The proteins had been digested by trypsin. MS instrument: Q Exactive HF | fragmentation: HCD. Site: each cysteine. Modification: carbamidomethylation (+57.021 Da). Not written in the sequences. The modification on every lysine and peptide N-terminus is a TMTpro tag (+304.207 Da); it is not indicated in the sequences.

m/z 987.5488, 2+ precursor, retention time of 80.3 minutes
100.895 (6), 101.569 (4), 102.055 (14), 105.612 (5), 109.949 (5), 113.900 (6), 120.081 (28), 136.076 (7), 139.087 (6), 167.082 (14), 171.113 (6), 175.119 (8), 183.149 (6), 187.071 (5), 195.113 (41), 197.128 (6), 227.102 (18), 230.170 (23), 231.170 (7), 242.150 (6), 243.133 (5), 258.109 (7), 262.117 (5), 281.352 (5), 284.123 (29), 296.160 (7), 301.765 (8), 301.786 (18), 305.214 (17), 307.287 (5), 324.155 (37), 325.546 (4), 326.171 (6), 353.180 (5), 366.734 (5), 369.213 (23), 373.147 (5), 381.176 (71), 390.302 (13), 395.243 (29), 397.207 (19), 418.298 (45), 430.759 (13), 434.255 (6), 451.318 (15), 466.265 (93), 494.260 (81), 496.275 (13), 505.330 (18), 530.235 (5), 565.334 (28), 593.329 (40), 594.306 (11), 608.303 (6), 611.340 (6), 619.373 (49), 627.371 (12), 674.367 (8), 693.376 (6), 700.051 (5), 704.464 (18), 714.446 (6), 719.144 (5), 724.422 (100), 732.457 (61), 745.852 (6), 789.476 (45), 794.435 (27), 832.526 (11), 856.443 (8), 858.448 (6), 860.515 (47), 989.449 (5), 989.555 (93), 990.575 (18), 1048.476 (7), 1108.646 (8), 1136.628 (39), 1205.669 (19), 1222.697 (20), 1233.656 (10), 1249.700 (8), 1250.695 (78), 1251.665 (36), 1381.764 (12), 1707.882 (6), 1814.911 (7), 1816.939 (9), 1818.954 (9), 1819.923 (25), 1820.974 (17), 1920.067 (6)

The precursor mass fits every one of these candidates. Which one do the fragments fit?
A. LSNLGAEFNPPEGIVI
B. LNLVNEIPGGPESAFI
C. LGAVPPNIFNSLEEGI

LSNLGAEFNPPEGIVI, listed as A.

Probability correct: 99%
Explained peaks: Imm-E 102.06, Imm-F 120.08, y2 231.17, internal LGA 242.15, internal GAE 258.11, internal PEG 284.12, intact tag 305.21, internal PPE 324.16, internal PPEG 381.18, a1 390.30, internal PEGI 397.21, b1 418.30, internal PPEGI 494.26, internal PEGIV 496.28, b2 505.33, internal PPEGIV 593.33, b3 619.37, y6 627.37, a4 704.46, b4-H2O 714.45, y7 724.42, b4 732.46, b5 789.48, b6 860.52, b7 989.56, b8 1136.63